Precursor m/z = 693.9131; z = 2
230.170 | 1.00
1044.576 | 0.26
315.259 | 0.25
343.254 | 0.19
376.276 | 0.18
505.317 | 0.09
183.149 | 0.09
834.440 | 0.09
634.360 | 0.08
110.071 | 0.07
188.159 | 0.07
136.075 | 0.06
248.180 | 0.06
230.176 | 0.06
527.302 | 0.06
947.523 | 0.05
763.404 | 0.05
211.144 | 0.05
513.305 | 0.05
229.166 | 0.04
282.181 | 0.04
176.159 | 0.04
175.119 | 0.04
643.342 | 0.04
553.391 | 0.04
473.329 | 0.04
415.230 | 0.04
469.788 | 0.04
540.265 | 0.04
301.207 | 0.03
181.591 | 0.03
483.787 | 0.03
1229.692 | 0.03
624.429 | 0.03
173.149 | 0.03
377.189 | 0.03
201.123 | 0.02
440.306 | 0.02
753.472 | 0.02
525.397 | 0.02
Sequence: (tmt)-LPLAEEEK(tmt)
Confidence in the match: confident, 99%
Mass error: -4.0 ppm
Explained intensity: 70%
Bonds covered: 7 of 7
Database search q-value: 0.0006
Measured neutral mass: 1385.812 Da
Order not fixed by the main ion series: none
Fragment ions: intact tag 230.170, int PLA 282.181, a1 315.259, b1 343.254, y1 376.276, b2 440.306, y2 505.317, a3 525.397, int PLAEE 540.265, b3 553.391, b4 624.429, y3 634.360, b5 753.472, y4 763.404, y5 834.440, y6 947.523, y7 1044.576

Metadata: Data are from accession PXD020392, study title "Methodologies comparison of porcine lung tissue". This one is from Sus scrofa domesticus. Conditions of this sample: material: lung tissue; tmt mix: control and hydrogen sulfide inhalation lung samples; fraction: fraction 4. The digestion used trypsin. Data were collected with HCD fragmentation on Orbitrap Fusion Lumos.